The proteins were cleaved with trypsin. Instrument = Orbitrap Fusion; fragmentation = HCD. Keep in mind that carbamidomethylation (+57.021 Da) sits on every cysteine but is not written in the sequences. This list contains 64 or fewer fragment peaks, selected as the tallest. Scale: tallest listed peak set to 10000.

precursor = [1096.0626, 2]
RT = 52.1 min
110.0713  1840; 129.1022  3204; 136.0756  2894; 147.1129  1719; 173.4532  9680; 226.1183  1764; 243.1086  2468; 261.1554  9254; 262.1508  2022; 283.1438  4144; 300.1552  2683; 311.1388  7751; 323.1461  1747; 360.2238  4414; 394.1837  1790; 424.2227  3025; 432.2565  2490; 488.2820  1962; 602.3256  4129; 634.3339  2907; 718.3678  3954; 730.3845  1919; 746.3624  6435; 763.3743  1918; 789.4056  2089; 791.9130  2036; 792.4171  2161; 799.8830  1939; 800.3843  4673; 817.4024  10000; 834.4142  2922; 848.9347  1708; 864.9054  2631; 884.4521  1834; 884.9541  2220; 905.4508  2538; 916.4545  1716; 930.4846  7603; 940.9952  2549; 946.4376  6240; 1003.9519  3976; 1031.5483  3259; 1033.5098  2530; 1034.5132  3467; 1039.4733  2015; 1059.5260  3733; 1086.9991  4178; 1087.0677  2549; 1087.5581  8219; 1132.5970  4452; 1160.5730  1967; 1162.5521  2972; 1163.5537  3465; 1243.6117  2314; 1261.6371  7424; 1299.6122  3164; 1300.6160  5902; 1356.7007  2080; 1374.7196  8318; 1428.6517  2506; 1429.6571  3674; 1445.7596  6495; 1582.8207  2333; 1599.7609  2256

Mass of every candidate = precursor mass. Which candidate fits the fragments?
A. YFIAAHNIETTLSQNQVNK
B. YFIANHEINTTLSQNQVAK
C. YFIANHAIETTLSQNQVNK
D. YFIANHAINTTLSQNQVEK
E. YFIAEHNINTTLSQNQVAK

The answer is C.

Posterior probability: 0.99
Peak annotations:
147.1129  y1+
261.1554  y2+
360.2238  y3+
488.2820  y4+
602.3256  y5+
730.3845  y6+
1031.5483  y9+
1132.5970  y10+
1445.7596  y13+
1582.8207  y14+
791.9130  y14++
848.9347  y15++
884.4521  y16++
940.9952  y17++
311.1388  b2+
424.2227  b3+
746.3624  b6+
817.4024  b7+
930.4846  b8+
1059.5260  b9+
1160.5730  b10+
916.4545  b16++
129.1022  y1-H2O+
1243.6117  b11-H2O+
1356.7007  b12-H2O+
283.1438  a2+
718.3678  a6+
789.4056  a7+
243.1086  internal QN
323.1461  internal ANH
394.1837  internal ANHA
110.0713  imm. H
136.0756  imm. Y
792.4171  y14++ iso1
884.9541  y16++ iso1
Another precursor seems to contribute: LADYEGLEHEQAAEAMGISR/2 at m/z 1095.51, with y2+ 262.1508, b3+ 300.1552, y4+ 432.2565, y6+ 634.3339, y7+ 763.3743, y8+ 834.4142, y9+ 905.4508, y10+ 1033.5098, y11+ 1162.5521, y12+ 1299.6122, y13+ 1428.6517